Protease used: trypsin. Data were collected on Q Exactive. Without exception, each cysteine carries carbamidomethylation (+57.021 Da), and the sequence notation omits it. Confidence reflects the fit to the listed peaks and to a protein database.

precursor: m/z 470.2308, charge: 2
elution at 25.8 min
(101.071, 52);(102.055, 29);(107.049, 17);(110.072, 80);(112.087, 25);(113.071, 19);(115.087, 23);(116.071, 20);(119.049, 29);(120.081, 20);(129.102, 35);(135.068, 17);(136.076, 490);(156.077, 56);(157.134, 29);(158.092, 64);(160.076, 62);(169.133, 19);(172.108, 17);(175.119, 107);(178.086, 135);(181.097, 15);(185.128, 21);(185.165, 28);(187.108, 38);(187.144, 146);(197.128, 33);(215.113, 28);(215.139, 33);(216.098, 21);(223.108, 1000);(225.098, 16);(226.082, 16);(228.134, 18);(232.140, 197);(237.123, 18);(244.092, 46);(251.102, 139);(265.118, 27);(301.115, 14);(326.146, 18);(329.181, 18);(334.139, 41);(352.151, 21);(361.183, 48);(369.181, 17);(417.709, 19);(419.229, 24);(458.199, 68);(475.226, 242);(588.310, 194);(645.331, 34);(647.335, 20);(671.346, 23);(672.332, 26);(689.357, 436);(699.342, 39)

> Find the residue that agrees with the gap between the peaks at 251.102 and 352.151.
That is a gap of 101.049, so it matches threonine (T) (residue mass 101.048).

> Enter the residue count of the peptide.
Peptide length = 8 residues.

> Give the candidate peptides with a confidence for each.
1) SYTLNEGR	almost certain

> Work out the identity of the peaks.
223.108 → a2
136.076 → Y immonium
689.357 → y6
475.226 → y4
232.140 → y2
588.310 → y5
187.144 → int TL-28
251.102 → b2
175.119 → y1
458.199 → y4-17
158.092 → y1-17
361.183 → y3
244.092 → int NE
334.139 → b3-18
215.139 → int TL
197.128 → int TL-18
102.055 → E immonium
215.113 → y2-17
265.118 → int YT
672.332 → y6-17
112.087 → R-17 immonium
671.346 → y6-18
216.098 → int NE-28
352.151 → b3
417.709 → y7-18^2
237.123 → int YT-28
228.134 → int LN
329.181 → int TLN
226.082 → int NE-18
301.115 → int NEG

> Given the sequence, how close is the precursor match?
Error +1.4 ppm vs. calculated m/z 470.2302.

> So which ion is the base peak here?
The peak at m/z 223.108 is a2: the first 2 residues (SY), charge 1+, minus CO.

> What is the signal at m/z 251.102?
The signal at m/z 251.102 corresponds to b2, namely the first 2 residues (SY), charge 1+.

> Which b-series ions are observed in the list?
b2 and b3.